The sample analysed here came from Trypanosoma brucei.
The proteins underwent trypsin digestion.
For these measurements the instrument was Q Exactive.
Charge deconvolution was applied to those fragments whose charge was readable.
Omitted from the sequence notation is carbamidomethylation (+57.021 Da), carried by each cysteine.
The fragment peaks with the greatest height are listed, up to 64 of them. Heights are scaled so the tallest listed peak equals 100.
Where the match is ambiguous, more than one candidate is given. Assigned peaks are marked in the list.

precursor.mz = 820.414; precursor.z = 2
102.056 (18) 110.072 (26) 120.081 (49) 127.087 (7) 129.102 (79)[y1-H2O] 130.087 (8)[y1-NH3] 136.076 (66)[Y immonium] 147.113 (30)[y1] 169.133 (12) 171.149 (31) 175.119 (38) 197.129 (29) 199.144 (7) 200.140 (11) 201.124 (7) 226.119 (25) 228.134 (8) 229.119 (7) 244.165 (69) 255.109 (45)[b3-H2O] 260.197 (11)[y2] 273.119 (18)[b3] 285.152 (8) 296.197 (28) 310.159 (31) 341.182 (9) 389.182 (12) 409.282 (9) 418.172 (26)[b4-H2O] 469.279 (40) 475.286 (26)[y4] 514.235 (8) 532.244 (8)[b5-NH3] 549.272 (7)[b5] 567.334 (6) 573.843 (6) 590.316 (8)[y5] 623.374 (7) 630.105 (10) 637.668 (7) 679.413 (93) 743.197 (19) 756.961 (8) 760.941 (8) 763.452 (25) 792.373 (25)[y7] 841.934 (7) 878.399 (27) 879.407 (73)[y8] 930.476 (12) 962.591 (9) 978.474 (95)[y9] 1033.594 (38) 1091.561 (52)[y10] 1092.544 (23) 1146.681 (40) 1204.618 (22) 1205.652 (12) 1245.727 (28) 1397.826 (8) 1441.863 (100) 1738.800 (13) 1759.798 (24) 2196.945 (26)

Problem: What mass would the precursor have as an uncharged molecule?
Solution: Multiplying (m/z − 1.00728) by 2 gives a neutral mass of 1638.813 Da.

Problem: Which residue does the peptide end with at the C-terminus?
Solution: Lysine, K.

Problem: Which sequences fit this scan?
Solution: NGTYLLVSSDDTNIK, probability 99%

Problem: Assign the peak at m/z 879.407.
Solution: m/z 879.407 is due to y8, that is, the last 8 residues (SSDDTNIK), charge 1+.